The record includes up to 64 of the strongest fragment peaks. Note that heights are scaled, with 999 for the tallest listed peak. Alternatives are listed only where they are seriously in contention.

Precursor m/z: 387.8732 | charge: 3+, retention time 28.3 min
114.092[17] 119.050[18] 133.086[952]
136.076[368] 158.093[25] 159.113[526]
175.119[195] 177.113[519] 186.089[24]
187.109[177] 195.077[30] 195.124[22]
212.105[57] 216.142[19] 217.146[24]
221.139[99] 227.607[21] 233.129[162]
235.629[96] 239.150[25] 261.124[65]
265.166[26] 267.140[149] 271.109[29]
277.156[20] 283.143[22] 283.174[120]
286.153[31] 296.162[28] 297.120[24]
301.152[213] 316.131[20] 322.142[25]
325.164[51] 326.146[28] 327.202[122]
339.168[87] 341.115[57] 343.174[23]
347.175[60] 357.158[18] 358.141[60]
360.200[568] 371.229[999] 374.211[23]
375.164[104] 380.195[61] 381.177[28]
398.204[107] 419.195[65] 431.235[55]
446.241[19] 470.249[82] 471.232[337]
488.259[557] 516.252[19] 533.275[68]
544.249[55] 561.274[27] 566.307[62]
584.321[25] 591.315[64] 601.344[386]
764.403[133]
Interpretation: SVNPYLQGQR
Confidence in the match: 0.99
Mods: none
Explained intensity: 51%
Backbone bonds with an ion: 7 of 9
Organism: Homo sapiens
Observed mass: 1160.598 Da
Order not shown by the fragments: S1-V2, G8-Q9
Explained peaks:
175.119 → y1
360.200 → y3
488.259 → y4
601.344 → y5
764.403 → y6
431.235 → y7 2+
187.109 → b2
301.152 → b3
398.204 → b4
561.274 → b5
158.093 → y1-NH3
286.153 → y2-NH3
343.174 → y3-NH3
470.249 → y4-H2O
471.232 → y4-NH3
584.321 → y5-NH3
283.143 → b3-H2O
380.195 → b4-H2O
381.177 → b4-NH3
159.113 → a2
533.275 → a5
186.089 → QG internal
212.105 → NP internal
233.129 → PY-CO internal
261.124 → PY internal
277.156 → YL internal
374.211 → PYL internal
136.076 → Y immonium

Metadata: organism=Homo sapiens. The proteins underwent trypsin digestion. The fragmentation method was HCD.